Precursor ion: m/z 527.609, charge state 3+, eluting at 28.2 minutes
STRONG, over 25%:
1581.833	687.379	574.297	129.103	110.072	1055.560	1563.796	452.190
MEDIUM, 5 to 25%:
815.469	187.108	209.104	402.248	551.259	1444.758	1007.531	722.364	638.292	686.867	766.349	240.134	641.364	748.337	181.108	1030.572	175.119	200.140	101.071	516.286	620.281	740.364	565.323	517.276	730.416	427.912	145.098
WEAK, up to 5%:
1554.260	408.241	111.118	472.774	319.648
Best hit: HANEVSQKIGDNLR - secure, 99%
Matched intensity: 55%; Cleavages seen: 10 of 13; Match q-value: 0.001; Species: Homo sapiens; Observed mass: 1579.805 Da
Identified fragments: y6+ = 687.38, y5+ = 574.30, immonium H = 110.07, b4+ = 452.19, y7+ = 815.47, int. VS = 187.11, b2+ = 209.10, y3+ = 402.25, b5+ = 551.26, b9+ = 1007.53, b6+ = 638.29, y12++ = 686.87, b7+ = 766.35, b7-H2O+ = 748.34, a2+ = 181.11, y9+ = 1030.57, y1+ = 175.12, immonium Q = 101.07, b6-H2O+ = 620.28, y10++ = 565.32, y4+ = 517.28, y7++ = 408.24, b6++ = 319.65

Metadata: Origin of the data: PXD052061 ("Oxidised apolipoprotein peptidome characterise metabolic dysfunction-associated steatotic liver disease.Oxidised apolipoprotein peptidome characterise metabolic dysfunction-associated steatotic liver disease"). Taxon: Homo sapiens. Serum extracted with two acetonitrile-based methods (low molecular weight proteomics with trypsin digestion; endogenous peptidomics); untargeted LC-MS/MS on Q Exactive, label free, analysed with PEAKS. Recorded for this sample: material: serum. Data were acquired on peptides that had not been treated with a protease. Acquisition instrument: Q Exactive.